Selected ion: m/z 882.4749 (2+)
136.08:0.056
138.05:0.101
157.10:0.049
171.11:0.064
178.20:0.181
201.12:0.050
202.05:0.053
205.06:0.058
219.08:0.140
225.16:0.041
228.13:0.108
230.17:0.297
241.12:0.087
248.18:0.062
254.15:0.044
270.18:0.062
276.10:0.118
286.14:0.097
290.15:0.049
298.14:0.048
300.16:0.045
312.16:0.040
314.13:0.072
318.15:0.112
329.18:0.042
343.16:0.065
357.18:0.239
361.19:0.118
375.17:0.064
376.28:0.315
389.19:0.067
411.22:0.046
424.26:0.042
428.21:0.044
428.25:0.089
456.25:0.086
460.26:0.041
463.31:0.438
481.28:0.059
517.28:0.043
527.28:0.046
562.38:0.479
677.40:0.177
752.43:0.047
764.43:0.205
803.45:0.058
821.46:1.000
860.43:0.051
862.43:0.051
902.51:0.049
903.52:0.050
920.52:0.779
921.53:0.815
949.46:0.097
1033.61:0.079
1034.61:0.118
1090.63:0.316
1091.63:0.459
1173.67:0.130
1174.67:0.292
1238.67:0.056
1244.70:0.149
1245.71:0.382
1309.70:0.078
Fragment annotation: 157.10 [int(GV)] | 171.11 [int(IG)] | 205.06 [int(M[+15.9949]G)] | 219.08 [int(AM[+15.9949])] | 228.13 [int(GVA)] | 230.17 [tag ion] | 270.18 [int(IGV)] | 276.10 [int(AM[+15.9949]G)] | 286.14 [int(DIG)] | 300.16 [b3] | 318.15 [int(VAM[+15.9949])] | 329.18 [a4] | 357.18 [b4] | 375.17 [int(GVAM[+15.9949])] | 376.28 [y1] | 389.19 [int(AM[+15.9949]GI)] | 428.25 [a5] | 456.25 [b5] | 463.31 [y2] | 527.28 [b6] | 562.38 [y3] | 677.40 [y4] | 764.43 [y5] | 803.45 [y6-H2O] | 821.46 [y6] | 902.51 [y7-H2O] | 903.52 [y7-H2O 13C] | 920.52 [y7] | 921.53 [y7 13C] | 1033.61 [y8] | 1090.63 [y9] | 1173.67 [y10-CH4SO] | 1244.70 [y11-CH4SO]
Call: ADIGVAM[+15.9949]GIVGSDVSK[+229.1629] (prob. 99%)
Mass error: +0.8 ppm
Cleavages seen: 13 of 15
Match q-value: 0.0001
Precursor neutral mass: 1762.935 Da
Order not fixed by the main ion series: A1-I3

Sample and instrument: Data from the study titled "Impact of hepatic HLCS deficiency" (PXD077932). The sample under study is from Mus musculus. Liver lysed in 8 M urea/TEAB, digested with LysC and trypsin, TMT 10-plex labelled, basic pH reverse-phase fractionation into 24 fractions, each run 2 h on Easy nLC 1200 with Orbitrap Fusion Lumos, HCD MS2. Sample details: run type: fraction series; material: liver; genotype: Hlcs floxed; time: 24 h fasted; tmt mix: eGFP-injected control and iCre-injected Hlcs liver knockout; fraction: 19. Proteins were proteolysed with trypsin. Spectra from Orbitrap Fusion Lumos, fragmentation method HCD.